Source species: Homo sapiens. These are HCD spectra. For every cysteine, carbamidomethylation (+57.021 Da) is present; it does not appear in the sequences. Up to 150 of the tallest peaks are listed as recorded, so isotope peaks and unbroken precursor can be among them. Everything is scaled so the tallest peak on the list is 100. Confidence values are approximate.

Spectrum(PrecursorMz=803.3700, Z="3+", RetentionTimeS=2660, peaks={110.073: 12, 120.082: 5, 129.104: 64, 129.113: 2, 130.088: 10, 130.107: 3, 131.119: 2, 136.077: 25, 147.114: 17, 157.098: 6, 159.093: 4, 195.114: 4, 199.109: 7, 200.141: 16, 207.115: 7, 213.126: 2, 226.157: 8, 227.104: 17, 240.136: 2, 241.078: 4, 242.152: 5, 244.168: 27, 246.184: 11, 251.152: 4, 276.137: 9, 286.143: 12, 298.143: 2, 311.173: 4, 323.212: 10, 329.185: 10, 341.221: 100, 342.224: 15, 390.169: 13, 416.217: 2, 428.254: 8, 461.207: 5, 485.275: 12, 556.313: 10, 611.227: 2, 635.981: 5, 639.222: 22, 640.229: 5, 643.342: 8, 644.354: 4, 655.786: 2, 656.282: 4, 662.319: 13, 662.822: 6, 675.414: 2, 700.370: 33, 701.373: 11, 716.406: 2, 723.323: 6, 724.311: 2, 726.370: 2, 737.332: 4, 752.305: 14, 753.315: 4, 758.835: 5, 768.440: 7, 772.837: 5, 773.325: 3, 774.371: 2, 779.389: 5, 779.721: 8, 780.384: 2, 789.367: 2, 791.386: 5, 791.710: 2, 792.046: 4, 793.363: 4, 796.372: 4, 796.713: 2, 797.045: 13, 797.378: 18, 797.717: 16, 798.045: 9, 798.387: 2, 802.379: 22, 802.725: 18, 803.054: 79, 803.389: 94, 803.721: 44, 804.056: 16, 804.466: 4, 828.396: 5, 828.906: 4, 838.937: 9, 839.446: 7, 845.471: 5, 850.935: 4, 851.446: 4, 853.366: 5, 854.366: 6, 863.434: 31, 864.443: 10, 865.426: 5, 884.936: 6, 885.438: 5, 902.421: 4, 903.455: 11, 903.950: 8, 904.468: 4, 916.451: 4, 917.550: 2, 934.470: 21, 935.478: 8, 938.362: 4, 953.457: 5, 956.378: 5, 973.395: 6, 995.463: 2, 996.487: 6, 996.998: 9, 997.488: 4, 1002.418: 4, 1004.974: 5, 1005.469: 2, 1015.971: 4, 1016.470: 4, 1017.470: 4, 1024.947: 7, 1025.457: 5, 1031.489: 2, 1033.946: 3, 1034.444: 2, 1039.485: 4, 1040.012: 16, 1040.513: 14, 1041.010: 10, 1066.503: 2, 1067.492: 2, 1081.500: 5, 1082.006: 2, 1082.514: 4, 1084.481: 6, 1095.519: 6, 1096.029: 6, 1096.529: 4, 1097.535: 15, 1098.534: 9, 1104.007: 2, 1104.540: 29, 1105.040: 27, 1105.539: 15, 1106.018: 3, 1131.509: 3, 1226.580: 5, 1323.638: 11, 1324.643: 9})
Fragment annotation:
147.114 → y1 +K
244.168 → y2 +P
341.221 → y3 +P
428.254 → y4 +S
485.275 → y5 +G
556.313 → y6 +A
643.342 → y7 +S
700.370 → y8 +G
863.434 → y9 +Y
934.470 → y10 +A
1097.535 → y11 +Y
1226.580 → y12 +E
1323.638 → y13 +P
662.319 → y13++
726.370 → y14++ +K
286.143 → b3 +GEV
1131.509 → b21++
129.104 → y1-H2O
130.088 → y1-NH3
226.157 → y2-H2O
323.212 → y3-H2O
916.451 → y10-H2O
1067.492 → b9-H2O
195.114 → internal-PP
199.109 → internal-PE-CO
227.104 → internal-PE
251.152 → internal-HI
390.169 → internal-PEY
461.207 → internal-PEYA
110.073 → Imm-H
136.077 → Imm-Y
130.107 → y1-H2O iso1
342.224 → y3 iso1
662.822 → y13++ iso1
701.373 → y8 iso1
864.443 → y9 iso1
935.478 → y10 iso1
1098.534 → y11 iso1
1324.643 → y13 iso1
First choice: GEVCHITCKPEYAYGSAGSPPK
Confidence: 0.90
Modifications: only the fixed ones
Calculated mass: 2407.0937 Da
Precursor error: -2.3 ppm
Backbone bonds with an ion: 15 of 21
Protein: Peptidyl-prolyl cis-trans isomerase FKBP4 (FKBP4, Q02790)
Measured neutral mass: 2407.088 Da